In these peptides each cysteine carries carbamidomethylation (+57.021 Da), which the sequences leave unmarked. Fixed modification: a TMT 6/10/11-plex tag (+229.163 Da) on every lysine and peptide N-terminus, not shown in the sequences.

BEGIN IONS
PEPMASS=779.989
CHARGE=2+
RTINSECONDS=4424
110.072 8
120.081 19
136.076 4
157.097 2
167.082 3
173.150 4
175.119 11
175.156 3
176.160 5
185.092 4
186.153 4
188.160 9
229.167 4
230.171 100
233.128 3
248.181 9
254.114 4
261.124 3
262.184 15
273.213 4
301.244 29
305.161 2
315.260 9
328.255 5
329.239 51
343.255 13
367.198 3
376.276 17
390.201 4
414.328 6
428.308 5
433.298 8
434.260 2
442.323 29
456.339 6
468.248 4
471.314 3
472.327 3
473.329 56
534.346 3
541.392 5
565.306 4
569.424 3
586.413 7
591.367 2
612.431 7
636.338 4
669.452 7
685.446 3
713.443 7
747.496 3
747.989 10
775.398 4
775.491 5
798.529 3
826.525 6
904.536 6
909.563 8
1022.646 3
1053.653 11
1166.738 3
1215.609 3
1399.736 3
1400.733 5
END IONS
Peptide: VLPSSLM(+15.99)LPK (prob. 0.99)
Mods: oxidation on M7; Elemental formula: C66[13C]8H129N13[15N]2O18S; From protein: Citramalyl-CoA lyase, mitochondrial (Clybl, Q8R4N0); Organism: Mus musculus; Measured neutral mass: 1557.963 Da
Ion assignments:
- 376.276: y1
- 473.329: y2
- 586.413: y3
- 329.239: b1
- 442.323: b2
- 713.443: b5
- 826.525: b6
- 669.452: y4-64
- 1053.653: y8-64
- 1166.738: y9-64
- 909.563: b7-64
- 1022.646: b8-64
- 301.244: a1
- 414.328: a2
- 685.446: a5
- 798.529: a6
- 747.989: parent-64(2+)
- 230.171: tag ion

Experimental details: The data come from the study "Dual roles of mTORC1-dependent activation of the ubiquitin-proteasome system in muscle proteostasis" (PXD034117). organism=Mus musculus. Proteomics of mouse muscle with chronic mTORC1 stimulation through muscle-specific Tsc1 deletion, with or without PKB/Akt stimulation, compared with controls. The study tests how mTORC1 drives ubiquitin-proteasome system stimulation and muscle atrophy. Recorded for this sample: material: skeletal muscle. The protease used was trypsin. Instrument = Q Exactive HF.